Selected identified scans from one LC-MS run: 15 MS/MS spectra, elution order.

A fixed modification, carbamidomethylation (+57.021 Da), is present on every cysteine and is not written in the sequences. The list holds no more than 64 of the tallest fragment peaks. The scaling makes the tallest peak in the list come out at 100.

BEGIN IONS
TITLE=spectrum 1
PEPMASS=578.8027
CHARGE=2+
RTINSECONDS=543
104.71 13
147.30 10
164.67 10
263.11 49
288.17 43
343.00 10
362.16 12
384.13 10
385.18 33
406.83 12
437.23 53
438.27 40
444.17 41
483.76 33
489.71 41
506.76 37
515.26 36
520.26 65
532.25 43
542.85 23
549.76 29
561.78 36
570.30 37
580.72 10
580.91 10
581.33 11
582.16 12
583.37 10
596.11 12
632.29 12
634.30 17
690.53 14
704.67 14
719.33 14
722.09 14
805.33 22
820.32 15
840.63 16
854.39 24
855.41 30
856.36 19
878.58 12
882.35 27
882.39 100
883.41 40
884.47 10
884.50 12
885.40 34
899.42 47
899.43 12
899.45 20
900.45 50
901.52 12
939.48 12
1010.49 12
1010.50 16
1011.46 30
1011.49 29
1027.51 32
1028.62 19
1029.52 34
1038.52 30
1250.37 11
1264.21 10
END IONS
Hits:
1. TRTGDTSYKK | 0.90
Theoretical neutral mass: 1155.5884 Da | Precursor error: +2.1 ppm | Explained intensity: 16% | Backbone bonds with an ion: 5 of 9 | Source protein: ATP-dependent RNA helicase SrmB (NEF87_000481, A0ABY6HL95) | Organism: Candidatus Lokiarchaeum | Order taken from the database: T1-R2, T3-T6
Fragment ions:
  438.27 y3
  632.29 b6
  719.33 b7
  854.39 a8
  882.39 b8
  899.45 y8
  1010.49 b9
  1038.52 y9-NH3

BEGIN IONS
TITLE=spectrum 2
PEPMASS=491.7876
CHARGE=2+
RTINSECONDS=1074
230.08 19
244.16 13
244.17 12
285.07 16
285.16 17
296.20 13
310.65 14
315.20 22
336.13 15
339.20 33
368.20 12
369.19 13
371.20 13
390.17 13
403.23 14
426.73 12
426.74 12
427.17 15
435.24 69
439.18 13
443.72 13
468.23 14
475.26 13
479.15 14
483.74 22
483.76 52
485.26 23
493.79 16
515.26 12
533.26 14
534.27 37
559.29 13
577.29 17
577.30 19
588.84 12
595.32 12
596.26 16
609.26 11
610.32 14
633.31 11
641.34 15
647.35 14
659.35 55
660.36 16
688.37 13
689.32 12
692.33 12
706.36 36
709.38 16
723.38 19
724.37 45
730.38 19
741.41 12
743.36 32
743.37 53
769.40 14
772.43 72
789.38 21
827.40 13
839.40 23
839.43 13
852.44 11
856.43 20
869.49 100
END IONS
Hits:
1. IPIQQQQK | 0.95
Theoretical neutral mass: 981.5607 Da | Precursor error: -0.1 ppm | Explained intensity: 26% | Backbone bonds with an ion: 4 of 7 | Source protein: Winged helix-turn-helix transcriptional regulator (NEF87_001153, A0ABY6HNI4) | Organism: Candidatus Lokiarchaeum | Order taken from the database: Q6-K8
Fragment ions:
  403.23 y3
  426.73 y7-NH3++
  435.24 y7++
  595.32 internal PIQQQ
  659.35 y5
  723.38 internal PIQQQQ
  772.43 y6
  869.49 y7

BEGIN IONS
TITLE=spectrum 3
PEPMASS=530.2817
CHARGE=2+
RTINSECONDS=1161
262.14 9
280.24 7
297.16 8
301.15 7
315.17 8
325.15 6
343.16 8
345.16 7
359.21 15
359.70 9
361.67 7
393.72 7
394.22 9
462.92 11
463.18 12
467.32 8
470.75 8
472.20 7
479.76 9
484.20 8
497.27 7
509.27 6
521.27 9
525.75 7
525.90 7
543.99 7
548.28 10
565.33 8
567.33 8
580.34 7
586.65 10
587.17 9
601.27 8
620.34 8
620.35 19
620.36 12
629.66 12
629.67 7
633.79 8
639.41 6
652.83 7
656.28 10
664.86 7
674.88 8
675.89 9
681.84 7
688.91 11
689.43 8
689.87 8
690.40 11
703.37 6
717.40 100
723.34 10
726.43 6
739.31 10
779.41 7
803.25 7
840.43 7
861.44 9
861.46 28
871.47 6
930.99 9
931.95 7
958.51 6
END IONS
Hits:
1. TPGSPPPPPGR | 0.90
Theoretical neutral mass: 1058.5509 Da | Precursor error: -1.9 ppm | Explained intensity: 35% | Backbone bonds with an ion: 4 of 10 | Source protein: Uncharacterized protein (NEF87_002201, A0ABY6HTN5) | Organism: Candidatus Lokiarchaeum | Order taken from the database: G3-S4, P6-R11
Fragment ions:
  315.17 a4
  325.15 b4-H2O
  343.16 b4
  359.21 y7++
  393.72 y8-H2O++
  470.75 y10-H2O++
  479.76 y10++
  521.27 parent-H2O++
  620.35 y6
  717.40 y7
  861.46 y9
  958.51 y10

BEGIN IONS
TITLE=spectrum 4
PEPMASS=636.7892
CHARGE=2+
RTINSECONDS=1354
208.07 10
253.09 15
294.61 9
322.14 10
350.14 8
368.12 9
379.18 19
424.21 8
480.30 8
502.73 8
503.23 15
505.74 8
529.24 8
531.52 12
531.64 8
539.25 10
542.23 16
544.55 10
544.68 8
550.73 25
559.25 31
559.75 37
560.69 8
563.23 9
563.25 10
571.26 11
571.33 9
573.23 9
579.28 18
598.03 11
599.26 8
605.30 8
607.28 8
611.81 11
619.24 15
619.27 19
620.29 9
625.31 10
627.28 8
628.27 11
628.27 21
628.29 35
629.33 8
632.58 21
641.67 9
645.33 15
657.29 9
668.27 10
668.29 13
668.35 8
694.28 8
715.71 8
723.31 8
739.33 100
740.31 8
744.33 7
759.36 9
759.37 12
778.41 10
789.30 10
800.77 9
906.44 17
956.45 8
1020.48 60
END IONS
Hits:
1. DHNFNDQLNR | 0.99
Theoretical neutral mass: 1271.5643 Da | Precursor error: -0.4 ppm | Explained intensity: 17% | Backbone bonds with an ion: 5 of 9 | Source protein: NACHT domain-containing protein (NEF87_004914, A0ABY6I1R2) | Organism: Candidatus Lokiarchaeum | Order taken from the database: D6-R10
Fragment ions:
  253.09 b2
  579.28 y9++
  628.27 parent-NH3++
  645.33 y5
  759.37 y6
  906.44 y7
  1020.48 y8

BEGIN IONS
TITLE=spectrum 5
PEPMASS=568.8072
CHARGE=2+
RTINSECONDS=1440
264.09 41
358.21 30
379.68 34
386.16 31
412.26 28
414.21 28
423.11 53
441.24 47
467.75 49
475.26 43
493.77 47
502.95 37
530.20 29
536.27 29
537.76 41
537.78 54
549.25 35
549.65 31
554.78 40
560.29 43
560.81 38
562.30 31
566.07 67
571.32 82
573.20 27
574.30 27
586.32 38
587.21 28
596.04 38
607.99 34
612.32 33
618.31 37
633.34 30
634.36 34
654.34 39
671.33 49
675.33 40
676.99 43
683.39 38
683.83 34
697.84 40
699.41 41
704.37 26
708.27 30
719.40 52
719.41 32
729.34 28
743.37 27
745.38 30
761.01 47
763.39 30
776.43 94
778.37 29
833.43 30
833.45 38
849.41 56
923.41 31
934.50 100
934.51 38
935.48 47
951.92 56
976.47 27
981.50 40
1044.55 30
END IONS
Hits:
1. RIYEAESLR | 0.90
Theoretical neutral mass: 1135.5986 Da | Precursor error: +1.1 ppm | Explained intensity: 8% | Backbone bonds with an ion: 4 of 8 | Source protein: Glutamate dehydrogenase (NEF87_004430, A0ABY6HX83) | Organism: Candidatus Lokiarchaeum | Order taken from the database: R1-Y3, E6-S7, L8-R9
Fragment ions:
  358.21 y3-NH3
  560.29 parent-NH3++
  562.30 b4
  633.34 b5
  704.37 y6
  849.41 b7

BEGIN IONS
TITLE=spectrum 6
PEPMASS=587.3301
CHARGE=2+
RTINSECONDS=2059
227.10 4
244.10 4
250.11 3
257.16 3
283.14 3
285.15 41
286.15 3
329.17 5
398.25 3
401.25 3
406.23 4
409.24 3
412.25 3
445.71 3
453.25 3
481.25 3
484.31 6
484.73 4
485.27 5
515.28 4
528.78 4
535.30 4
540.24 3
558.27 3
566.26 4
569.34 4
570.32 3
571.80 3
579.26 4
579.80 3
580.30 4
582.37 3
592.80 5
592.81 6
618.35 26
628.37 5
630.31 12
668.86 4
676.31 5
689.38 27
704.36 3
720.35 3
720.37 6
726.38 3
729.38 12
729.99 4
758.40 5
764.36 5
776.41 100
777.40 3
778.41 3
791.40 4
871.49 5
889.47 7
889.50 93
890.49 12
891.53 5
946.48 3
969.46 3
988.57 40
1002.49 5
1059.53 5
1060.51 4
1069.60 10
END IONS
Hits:
1. NAVISAGSVIDK | 0.90
Theoretical neutral mass: 1172.6401 Da | Precursor error: +4.7 ppm | Explained intensity: 59% | Backbone bonds with an ion: 5 of 11 | Source protein: 2,3,4,5-tetrahydropyridine-2,6-dicarboxylate N-acetyltransferase (NEF87_003613, A0ABY6HVG8) | Organism: Candidatus Lokiarchaeum | Order taken from the database: N1-A2, G7-K12
Fragment ions:
  257.16 a3
  285.15 b3
  398.25 b4
  485.27 b5
  618.35 y6
  689.38 y7
  758.40 y8-H2O
  776.41 y8
  871.49 y9-H2O
  889.50 y9
  988.57 y10

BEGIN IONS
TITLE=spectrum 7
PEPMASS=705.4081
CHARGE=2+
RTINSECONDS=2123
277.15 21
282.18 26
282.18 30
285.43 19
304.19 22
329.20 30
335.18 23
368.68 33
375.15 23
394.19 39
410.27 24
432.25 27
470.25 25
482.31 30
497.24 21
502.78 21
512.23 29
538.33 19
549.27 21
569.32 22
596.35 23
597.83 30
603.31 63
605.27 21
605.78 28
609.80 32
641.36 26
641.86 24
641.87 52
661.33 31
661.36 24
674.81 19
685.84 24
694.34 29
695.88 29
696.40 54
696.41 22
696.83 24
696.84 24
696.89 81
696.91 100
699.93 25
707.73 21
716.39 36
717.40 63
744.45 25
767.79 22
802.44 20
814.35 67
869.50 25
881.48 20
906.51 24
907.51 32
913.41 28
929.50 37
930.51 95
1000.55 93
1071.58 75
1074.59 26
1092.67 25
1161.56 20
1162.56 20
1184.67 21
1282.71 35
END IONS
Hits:
1. KPIAAGGVLGNIGDK | 0.99
Theoretical neutral mass: 1408.8038 Da | Precursor error: -1.5 ppm | Explained intensity: 26% | Backbone bonds with an ion: 9 of 14 | Source protein: Large ribosomal subunit protein uL30 (rpl30, A0ABY6HWQ2) | Organism: Candidatus Lokiarchaeum | Order taken from the database: G7-V8, G10-N11, I12-K15
Fragment ions:
  282.18 internal PIA
  410.27 b4
  432.25 y4
  538.33 b6
  603.31 y6
  641.36 y14++
  696.41 parent-H2O++
  696.89 parent-NH3++
  716.39 y7
  929.50 y10
  1000.55 y11
  1071.58 y12
  1184.67 y13

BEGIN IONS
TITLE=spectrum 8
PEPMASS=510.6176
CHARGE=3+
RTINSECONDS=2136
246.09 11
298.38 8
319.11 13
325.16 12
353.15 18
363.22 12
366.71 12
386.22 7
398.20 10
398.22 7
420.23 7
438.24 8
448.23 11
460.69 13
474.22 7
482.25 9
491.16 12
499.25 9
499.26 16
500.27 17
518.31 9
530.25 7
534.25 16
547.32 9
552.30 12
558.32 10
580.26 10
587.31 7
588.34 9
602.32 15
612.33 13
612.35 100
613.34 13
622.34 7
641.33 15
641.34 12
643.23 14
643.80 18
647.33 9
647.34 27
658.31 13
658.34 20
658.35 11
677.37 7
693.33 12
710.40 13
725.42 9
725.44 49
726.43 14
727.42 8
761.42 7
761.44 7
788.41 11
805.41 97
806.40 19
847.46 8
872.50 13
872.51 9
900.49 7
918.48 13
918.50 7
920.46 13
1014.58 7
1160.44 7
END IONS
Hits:
1. ASKEELFIITGGHK | 0.90
Theoretical neutral mass: 1528.8249 Da | Precursor error: +3.9 ppm | Explained intensity: 40% | Backbone bonds with an ion: 6 of 13 | Source protein: Uncharacterized protein (NEF87_000717, A0ABY6HLQ0) | Organism: Candidatus Lokiarchaeum | Order taken from the database: A1-K3, E4-L6, G11-K14
Fragment ions:
  363.22 y7++
  398.20 b4-H2O
  398.22 y4
  474.22 internal SKEE
  499.26 y5
  612.35 y6
  613.34 y11-H2O++
  622.34 y11++
  658.34 b6
  677.37 y12-H2O++
  725.44 y7
  805.41 b7
  872.50 y8
  900.49 b8-H2O
  918.50 b8

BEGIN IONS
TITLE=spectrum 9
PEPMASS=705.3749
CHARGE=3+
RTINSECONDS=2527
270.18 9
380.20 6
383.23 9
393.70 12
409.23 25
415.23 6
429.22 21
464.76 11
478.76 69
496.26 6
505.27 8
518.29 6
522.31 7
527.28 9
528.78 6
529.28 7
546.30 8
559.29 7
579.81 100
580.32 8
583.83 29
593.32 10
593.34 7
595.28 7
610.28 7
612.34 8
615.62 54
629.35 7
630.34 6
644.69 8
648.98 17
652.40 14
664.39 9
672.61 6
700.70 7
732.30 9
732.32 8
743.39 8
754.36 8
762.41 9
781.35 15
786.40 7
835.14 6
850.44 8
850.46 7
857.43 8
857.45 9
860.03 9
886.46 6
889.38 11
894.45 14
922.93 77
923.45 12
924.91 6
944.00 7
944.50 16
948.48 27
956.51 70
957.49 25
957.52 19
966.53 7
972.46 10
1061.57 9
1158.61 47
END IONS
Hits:
1. NLVQHGHAVPLGGELSTWAK | 0.90
Theoretical neutral mass: 2113.1069 Da | Precursor error: -1.9 ppm | Explained intensity: 45% | Backbone bonds with an ion: 9 of 19 | Source protein: H(2)/formate:CoB-CoM heterodisulfide,ferredoxin reductase subunit C1 (NEF87_002032, A0ABY6HSB2) | Organism: Candidatus Lokiarchaeum | Order taken from the database: N1-L2, Q4-H7, G13-S16, T17-K20
Fragment ions:
  393.70 b7++
  429.22 b8++
  478.76 b9++
  505.27 y4
  527.28 b10++
  579.81 y11++
  583.83 b11++
  612.34 b12++
  629.35 y12++
  786.40 b7
  857.45 b8
  894.45 y17++
  944.00 y18++
  948.48 y9
  956.51 b9
  1061.57 y10
  1158.61 y11

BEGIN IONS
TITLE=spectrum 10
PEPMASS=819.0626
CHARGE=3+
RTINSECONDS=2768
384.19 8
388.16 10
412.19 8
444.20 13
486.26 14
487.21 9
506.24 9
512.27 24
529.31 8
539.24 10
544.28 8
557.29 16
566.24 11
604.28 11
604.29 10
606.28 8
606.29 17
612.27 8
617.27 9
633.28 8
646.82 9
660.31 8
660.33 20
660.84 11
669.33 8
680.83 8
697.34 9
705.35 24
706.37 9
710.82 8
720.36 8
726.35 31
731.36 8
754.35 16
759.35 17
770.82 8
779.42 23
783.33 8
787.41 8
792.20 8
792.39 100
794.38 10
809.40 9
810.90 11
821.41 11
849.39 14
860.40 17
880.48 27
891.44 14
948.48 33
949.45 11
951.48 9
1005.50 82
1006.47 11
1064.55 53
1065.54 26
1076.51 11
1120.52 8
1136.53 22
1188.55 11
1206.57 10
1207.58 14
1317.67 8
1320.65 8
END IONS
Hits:
1. LAAETAYETQQLMGGVSVTDNTR | 0.99
Theoretical neutral mass: 2454.1697 Da | Precursor error: -1.5 ppm | Explained intensity: 40% | Backbone bonds with an ion: 12 of 22 | Source protein: Crotonobetainyl-CoA reductase (NEF87_000713, A0ABY6HLN8) | Organism: Candidatus Lokiarchaeum | Order taken from the database: L1-T5, T9-Q11, T19-R23
Fragment ions:
  486.26 b5
  487.21 internal ETQQ
  557.29 b6
  606.29 y5
  680.83 y13-NH3++
  705.35 y6
  720.36 b7
  792.39 y7
  849.39 b8
  891.44 y8
  948.48 y9
  1005.50 y10
  1136.53 y11
  1188.55 b11-H2O
  1206.57 b11
  1207.58 b11 13C

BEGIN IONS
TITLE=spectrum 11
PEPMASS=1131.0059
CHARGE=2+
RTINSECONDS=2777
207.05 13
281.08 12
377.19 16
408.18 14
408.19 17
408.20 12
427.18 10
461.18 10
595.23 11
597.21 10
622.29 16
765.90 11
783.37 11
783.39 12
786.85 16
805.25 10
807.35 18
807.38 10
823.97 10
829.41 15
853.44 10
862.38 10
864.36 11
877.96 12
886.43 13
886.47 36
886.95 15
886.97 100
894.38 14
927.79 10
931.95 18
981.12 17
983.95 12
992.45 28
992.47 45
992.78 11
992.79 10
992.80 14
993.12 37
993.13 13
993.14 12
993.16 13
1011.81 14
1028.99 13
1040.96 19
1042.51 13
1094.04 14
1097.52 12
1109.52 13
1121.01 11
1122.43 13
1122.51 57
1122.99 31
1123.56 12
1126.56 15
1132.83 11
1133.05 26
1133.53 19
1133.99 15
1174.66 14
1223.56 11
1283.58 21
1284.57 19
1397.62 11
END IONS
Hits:
1. YMLVDGQGNFGSVDGDSAAAMR | 0.90
Theoretical neutral mass: 2259.9889 Da | Precursor error: +3.7 ppm | Explained intensity: 19% | Backbone bonds with an ion: 8 of 21 | Source protein: DNA topoisomerase (ATP-hydrolyzing) (NEF87_004585, A0ABY6HXQ4) | Organism: Candidatus Lokiarchaeum | Order taken from the database: Y1-M2, V4-D5, G6-Q7, F10-S12, V13-A19, A20-R22
Fragment ions:
  377.19 y3
  408.19 b3
  622.29 b5
  807.38 b7
  983.95 y20++
  992.45 y10
  1040.96 y21-NH3++
  1122.51 parent-NH3++
  1283.58 y13
  1397.62 y14

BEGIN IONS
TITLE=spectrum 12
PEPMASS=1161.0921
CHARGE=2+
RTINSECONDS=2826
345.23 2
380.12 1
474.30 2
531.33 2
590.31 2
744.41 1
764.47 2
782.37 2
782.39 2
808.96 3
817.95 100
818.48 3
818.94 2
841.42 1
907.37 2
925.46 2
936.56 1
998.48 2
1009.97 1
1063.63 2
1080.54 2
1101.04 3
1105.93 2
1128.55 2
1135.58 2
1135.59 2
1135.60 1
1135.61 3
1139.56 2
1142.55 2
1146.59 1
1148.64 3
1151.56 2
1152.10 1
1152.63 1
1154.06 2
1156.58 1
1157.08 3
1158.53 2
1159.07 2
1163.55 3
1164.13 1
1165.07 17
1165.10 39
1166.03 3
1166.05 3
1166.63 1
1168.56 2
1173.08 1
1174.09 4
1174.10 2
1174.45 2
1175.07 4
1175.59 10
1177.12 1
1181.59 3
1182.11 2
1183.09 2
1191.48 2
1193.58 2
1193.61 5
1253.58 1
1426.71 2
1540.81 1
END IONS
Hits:
1. TFKEEFIGQIPSSNPDSVIGR | 0.90
Theoretical neutral mass: 2320.1699 Da | Precursor error: -0.1 ppm | Explained intensity: 10% | Backbone bonds with an ion: 6 of 20 | Source protein: Small ribosomal subunit protein eS1 (rps3ae, A0ABY6HJZ7) | Organism: Candidatus Lokiarchaeum | Order taken from the database: T1-F6, G8-Q9, P11-D16, S17-V18, I19-R21
Fragment ions:
  345.23 y3
  531.33 y5
  782.37 b6
  1080.54 b9
  1128.55 y11
  1152.10 parent-H2O++
  1175.59 b10-H2O
  1193.61 b10
  1426.71 y14

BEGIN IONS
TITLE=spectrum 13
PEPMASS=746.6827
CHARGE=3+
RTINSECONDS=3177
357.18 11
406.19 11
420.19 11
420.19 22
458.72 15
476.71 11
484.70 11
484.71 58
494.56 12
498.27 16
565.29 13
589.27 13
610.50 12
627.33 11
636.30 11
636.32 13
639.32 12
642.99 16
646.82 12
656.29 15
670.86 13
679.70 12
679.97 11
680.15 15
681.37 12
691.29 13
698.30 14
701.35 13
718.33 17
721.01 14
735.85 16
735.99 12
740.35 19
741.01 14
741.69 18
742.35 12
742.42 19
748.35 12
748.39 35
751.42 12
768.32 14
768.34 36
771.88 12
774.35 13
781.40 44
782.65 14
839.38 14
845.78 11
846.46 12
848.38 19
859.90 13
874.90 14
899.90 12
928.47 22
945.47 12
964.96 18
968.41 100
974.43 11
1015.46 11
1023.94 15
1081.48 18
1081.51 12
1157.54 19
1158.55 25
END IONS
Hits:
1. HEVMAEAAELNDFTEQLYK | 0.90
Theoretical neutral mass: 2237.0310 Da | Precursor error: -2.1 ppm | Explained intensity: 39% | Backbone bonds with an ion: 7 of 18 | Source protein: Serine--tRNA ligase (NEF87_002830, A0ABY6HSQ2) | Organism: Candidatus Lokiarchaeum | Order taken from the database: H1-A7, N11-D12, T14-L17, Y18-K19
Fragment ions:
  357.18 internal ELN
  420.19 b8++
  484.71 b9++
  589.27 b11-H2O++
  735.85 y12++
  741.01 parent-NH3+++
  768.34 b7
  781.40 y6
  839.38 b8
  899.90 b16-NH3++
  928.47 y7
  964.96 b17++
  968.41 b9
  1081.51 b10
  1157.54 y9
  1158.55 y9 13C

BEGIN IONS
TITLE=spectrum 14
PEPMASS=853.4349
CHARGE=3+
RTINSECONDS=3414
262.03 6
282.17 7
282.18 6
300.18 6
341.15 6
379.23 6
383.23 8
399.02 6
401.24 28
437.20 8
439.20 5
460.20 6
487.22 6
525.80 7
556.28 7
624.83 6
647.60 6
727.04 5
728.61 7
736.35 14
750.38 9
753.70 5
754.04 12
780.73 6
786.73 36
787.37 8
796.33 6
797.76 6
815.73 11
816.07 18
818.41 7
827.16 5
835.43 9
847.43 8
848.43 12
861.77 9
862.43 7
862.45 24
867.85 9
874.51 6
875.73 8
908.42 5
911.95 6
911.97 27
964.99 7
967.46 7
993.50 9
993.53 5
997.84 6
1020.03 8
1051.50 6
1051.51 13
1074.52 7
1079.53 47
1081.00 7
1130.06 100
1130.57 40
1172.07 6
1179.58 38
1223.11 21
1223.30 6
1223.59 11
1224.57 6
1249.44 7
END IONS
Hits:
1. ISVTGDYVSFTTITHTVGAGVSSMK | 0.90
Theoretical neutral mass: 2557.2734 Da | Precursor error: +3.7 ppm | Explained intensity: 58% | Backbone bonds with an ion: 9 of 24 | Source protein: Uncharacterized protein (NEF87_002897, A0ABY6HW77) | Organism: Candidatus Lokiarchaeum | Order taken from the database: G5-D6, S9-T16, G18-K25
Fragment ions:
  282.18 b3-H2O
  383.23 b4-H2O
  401.24 b4
  736.35 b7
  753.70 y22+++
  754.04 y22+++ 13C
  786.73 y23+++
  815.73 y24+++
  816.07 y24+++ 13C
  818.41 y9-NH3
  835.43 b8
  847.43 parent-H2O+++
  862.43 b16++
  862.45 y17++
  911.97 b17++
  993.50 y19++
  1051.51 b10-H2O
  1079.53 y21++
  1130.06 y22++
  1179.58 y23++
  1223.11 y24++

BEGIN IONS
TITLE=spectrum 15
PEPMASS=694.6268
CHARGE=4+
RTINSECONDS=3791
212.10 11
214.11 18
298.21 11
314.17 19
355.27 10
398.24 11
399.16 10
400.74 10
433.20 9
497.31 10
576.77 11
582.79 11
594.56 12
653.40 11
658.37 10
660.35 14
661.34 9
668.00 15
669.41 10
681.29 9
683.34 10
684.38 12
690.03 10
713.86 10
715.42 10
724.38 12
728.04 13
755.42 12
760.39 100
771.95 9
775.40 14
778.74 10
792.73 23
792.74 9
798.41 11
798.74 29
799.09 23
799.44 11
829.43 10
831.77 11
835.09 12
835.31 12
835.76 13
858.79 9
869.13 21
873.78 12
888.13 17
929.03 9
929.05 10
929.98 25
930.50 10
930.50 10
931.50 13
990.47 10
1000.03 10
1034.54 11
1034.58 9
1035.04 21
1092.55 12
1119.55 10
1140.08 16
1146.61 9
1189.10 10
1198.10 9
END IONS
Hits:
1. IGLVNPDAHSDDILSLSVENILERR | 0.90
Theoretical neutral mass: 2774.4563 Da | Precursor error: +7.9 ppm | Explained intensity: 29% | Backbone bonds with an ion: 8 of 24 | Source protein: 30S ribosomal protein S4 (NEF87_004553, A0ABY6HXL4) | Organism: Candidatus Lokiarchaeum | Order taken from the database: L3-V4, D7-D11, D12-L14, S15-E19, N20-R25
Fragment ions:
  400.74 y6++
  497.31 b5
  658.37 y11++
  669.41 y5-NH3
  728.04 y19+++
  760.39 y20+++
  798.41 y21+++
  798.74 y21+++ 13C
  869.13 y23+++
  888.13 y24+++
  1119.55 b11
  1140.08 y20++

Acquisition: The biological source of the sample is Candidatus Lokiarchaeum ossiferum. Conditions of this sample: material: formaldehyde-crosslinked cell lysate; treatment: anti-Lokiactin antibody pull-down; extract: immunoprecipitation, on-bead digest. The digestion used trypsin. Mass spectrometer: timsTOF HT.